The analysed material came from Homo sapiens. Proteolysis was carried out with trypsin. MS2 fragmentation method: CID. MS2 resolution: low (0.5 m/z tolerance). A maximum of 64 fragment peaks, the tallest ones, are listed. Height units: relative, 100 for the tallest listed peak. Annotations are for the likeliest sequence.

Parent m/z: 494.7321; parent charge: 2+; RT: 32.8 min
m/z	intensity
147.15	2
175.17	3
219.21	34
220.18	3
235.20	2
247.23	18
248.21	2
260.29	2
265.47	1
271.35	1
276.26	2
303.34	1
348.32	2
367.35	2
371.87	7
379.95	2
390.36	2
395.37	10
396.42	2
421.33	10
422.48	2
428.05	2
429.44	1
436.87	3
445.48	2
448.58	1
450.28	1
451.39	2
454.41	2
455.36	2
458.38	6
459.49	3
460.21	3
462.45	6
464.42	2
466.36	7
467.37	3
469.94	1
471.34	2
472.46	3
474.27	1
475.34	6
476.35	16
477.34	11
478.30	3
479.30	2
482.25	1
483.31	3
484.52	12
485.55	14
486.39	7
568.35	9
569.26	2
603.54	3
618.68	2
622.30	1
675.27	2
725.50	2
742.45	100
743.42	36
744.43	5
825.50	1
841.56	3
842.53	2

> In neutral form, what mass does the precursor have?
987.450 Da, calculated as (m/z − 1.00728) × 2.

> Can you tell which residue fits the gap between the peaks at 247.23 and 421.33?
Delta = 174.10; match: cysteine (C) with propionamide (residue mass 174.05).

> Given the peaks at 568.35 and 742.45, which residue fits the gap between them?
The gap is 174.10, which matches cysteine (C) with propionamide, residue mass 174.05.

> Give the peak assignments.
219.21: a2, 247.23: b2, 371.87: y6²⁺, 421.33: b3, 422.48: b3 isotope, 454.41: y4, 485.55: precursor-H2O²⁺, 568.35: y5, 569.26: y5 isotope, 742.45: y6, 743.42: y6 isotope, 841.56: y7

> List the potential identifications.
{"FVC[+71.0371]NSGYK": 0.90}

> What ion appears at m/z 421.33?
m/z 421.33 is identified as b3, representing the first 3 residues (FVC), charge 1+.

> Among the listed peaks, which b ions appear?
b2 and b3.